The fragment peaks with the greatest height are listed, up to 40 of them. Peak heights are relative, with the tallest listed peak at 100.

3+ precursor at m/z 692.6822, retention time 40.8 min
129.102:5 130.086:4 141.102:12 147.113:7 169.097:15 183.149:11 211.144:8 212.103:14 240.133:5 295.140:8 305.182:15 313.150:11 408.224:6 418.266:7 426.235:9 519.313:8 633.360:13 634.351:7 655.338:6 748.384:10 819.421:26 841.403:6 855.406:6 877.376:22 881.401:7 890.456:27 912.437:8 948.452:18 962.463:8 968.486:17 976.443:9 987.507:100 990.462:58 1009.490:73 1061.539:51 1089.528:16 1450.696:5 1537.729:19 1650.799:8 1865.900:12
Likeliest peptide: unidentified

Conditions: The sample material stems from Candidatus Methylomirabilis lanthanidiphila. Recorded for this sample: material: enriched S-layer patches from bioreactor enrichment culture; medium: nitrite mineral medium with methane; extract: S-layer enrichment (SDS boiling, ultracentrifugation). The digest was prepared with trypsin. Instrument = Q Exactive.